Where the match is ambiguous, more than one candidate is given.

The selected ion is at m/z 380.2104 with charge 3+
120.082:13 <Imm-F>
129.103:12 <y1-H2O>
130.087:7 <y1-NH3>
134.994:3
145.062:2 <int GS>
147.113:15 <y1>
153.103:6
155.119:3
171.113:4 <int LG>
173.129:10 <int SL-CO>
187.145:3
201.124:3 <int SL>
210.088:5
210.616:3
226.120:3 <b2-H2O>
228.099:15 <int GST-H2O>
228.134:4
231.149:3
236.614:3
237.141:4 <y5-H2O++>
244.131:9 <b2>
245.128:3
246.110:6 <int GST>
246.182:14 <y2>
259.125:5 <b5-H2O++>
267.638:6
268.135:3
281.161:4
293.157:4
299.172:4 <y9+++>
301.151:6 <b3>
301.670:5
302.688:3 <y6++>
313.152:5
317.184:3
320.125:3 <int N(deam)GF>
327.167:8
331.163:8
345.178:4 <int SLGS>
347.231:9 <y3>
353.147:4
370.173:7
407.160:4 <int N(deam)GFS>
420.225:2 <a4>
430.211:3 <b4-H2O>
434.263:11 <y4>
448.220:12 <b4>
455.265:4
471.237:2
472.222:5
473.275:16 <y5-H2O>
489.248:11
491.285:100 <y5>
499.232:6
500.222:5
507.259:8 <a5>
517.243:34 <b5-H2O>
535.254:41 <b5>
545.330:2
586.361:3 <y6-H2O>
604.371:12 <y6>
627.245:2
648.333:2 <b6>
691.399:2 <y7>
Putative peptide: KN(deam)GFSLGSTVK
How sure: 99%
Elemental formula: C50H83N13O17
Theoretical neutral mass: 1137.6030 Da
Mass error: +5.6 ppm
Share of listed intensity explained: 75%
Organism: Homo sapiens

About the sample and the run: The sample was obtained from Homo sapiens. Peptides were generated by digestion with trypsin. Acquired with HCD fragmentation.